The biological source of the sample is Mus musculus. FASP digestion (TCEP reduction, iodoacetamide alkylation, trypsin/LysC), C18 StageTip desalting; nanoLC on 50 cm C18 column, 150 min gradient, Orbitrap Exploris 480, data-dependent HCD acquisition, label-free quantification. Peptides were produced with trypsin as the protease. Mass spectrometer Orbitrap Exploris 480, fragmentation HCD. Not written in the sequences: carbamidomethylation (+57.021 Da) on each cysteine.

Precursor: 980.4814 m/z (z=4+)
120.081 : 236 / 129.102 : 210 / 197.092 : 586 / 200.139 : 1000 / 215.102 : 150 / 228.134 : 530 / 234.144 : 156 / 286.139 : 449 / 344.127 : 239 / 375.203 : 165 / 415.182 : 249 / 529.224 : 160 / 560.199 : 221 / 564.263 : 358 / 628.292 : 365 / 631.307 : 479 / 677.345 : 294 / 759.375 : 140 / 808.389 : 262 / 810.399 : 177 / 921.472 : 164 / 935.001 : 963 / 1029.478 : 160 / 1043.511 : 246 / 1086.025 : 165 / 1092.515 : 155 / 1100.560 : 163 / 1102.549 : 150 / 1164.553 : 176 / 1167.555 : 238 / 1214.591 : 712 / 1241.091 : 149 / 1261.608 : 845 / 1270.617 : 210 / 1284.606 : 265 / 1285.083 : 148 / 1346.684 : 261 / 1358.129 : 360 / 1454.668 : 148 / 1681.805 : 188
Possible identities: {"[+42.0106]-TAAENVCYTLINVPMDSEPPSEISLKNDLEKGDVK": "low"}
Measured neutral mass: 3917.896 Da
Identified fragments:
y17++: 935.001
y20++: 1100.560
y22++: 1214.591
b2+: 215.102
b3+: 286.139
b4+: 415.182
b5+: 529.224
b6+: 628.292
y1-H2O+: 129.102
b2-H2O+: 197.092
internal PMD: 344.127
internal PMDSE: 560.199
Looks chimeric with: NIFSFYLNRDPEGQPGGELMLGGTDSK [z=3] - b2+ 228.134, y2+ 234.144, b3+ 375.203, y6+ 564.263, y7+ 677.345, y8+ 808.389, y9+ 921.472, y12+ 1164.553, y13+ 1261.608, b10+ 1270.617, b14+ 1681.805